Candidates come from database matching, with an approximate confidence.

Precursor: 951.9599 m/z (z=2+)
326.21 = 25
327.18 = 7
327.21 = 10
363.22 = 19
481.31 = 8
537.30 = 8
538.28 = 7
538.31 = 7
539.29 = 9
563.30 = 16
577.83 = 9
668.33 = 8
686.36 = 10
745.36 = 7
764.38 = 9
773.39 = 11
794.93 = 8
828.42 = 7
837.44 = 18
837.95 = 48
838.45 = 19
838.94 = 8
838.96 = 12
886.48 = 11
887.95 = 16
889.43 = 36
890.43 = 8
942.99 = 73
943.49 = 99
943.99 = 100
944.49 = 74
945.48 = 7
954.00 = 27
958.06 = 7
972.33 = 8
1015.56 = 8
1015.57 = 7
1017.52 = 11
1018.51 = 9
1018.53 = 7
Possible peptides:
- QTPIDMSLKPNDAESEK: very high
Modifications: none
Theoretical neutral mass: 1901.9041 Da
Error: +0.6 ppm
Backbone bonds with an ion: 9 of 16
Source protein: Pyruvate decarboxylase isozyme 1 (PDC1, P06169)
Species: Saccharomyces cerevisiae
Neutral mass: 1901.905 Da
Cleavage: one end was not made by the enzyme
Order taken from the database: I4-M6, P10-D12, A13-E14, S15-K17
Ion assignments:
326.21 = 25 = unknown
327.18 = 7 = unknown
327.21 = 10 = b3
363.22 = 19 = y3
481.31 = 8 = unknown
537.30 = 8 = b5-H2O
538.28 = 7 = unknown
538.31 = 7 = unknown
539.29 = 9 = unknown
563.30 = 16 = y5
577.83 = 9 = unknown
668.33 = 8 = b6-H2O
686.36 = 10 = b6
745.36 = 7 = a7
764.38 = 9 = unknown
773.39 = 11 = b7
794.93 = 8 = unknown
828.42 = 7 = y15-H2O 2+
837.44 = 18 = y15 2+
837.95 = 48 = unknown
838.45 = 19 = unknown
838.94 = 8 = unknown
838.96 = 12 = unknown
886.48 = 11 = b8
887.95 = 16 = y16 2+
889.43 = 36 = y8
890.43 = 8 = y8 isotope
942.99 = 73 = precursor-H2O 2+
943.49 = 99 = unknown
943.99 = 100 = unknown
944.49 = 74 = unknown
945.48 = 7 = unknown
954.00 = 27 = unknown
958.06 = 7 = unknown
972.33 = 8 = unknown
1015.56 = 8 = unknown
1015.57 = 7 = unknown
1017.52 = 11 = y9
1018.51 = 9 = y9 isotope
1018.53 = 7 = unknown

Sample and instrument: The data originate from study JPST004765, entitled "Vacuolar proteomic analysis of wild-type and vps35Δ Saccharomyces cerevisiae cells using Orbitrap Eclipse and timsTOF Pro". Sample species: Saccharomyces cerevisiae. Experimental condition: strain: BY4741; material: isolated vacuoles; genotype: vps35 deletion; time: stationary phase. Enzyme used for proteolysis: trypsin. Expect fragment mass errors of up to 0.5 m/z.